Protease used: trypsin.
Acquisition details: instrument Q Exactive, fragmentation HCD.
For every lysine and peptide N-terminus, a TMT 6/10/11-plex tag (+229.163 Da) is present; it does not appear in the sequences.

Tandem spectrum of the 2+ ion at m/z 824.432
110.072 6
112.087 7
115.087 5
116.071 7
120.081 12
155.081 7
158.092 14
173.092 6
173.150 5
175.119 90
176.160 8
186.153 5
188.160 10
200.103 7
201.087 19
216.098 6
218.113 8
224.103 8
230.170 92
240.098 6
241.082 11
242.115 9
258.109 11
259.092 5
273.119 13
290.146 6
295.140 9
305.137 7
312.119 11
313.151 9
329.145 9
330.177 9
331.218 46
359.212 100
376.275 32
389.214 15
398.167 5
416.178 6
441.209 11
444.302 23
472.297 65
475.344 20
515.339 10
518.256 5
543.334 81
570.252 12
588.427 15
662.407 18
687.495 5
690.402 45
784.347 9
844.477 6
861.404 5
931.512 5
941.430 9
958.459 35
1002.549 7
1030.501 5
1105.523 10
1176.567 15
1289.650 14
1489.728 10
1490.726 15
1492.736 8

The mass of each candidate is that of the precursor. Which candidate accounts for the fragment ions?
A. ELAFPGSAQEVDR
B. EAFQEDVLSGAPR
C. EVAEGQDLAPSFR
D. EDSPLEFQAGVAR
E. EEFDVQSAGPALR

It is A, ELAFPGSAQEVDR.

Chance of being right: 99%
Marked peaks: 112.087 is immonium R-17, 120.081 is immonium F, 155.081 is internal-PG, 158.092 is y1-17, 175.119 is y1, 200.103 is internal-AQ, 216.098 is internal-GSA, 224.103 is internal-PGS-18, 230.170 is cleaved tag, 240.098 is internal-QE-18, 242.115 is internal-PGS, 258.109 is internal-QE, 273.119 is y2-17, 290.146 is y2, 313.151 is internal-PGSA, 329.145 is internal-AQE, 331.218 is a1, 359.212 is b1, 389.214 is y3, 416.178 is internal-SAQE, 441.209 is internal-PGSAQ, 444.302 is a2, 472.297 is b2, 515.339 is a3, 518.256 is y4, 543.334 is b3, 570.252 is internal-PGSAQE, 662.407 is a4, 690.402 is b4, 844.477 is b6, 861.404 is y8, 931.512 is b7, 941.430 is y9-17, 958.459 is y9, 1002.549 is b8, 1105.523 is y10, 1176.567 is y11, 1289.650 is y12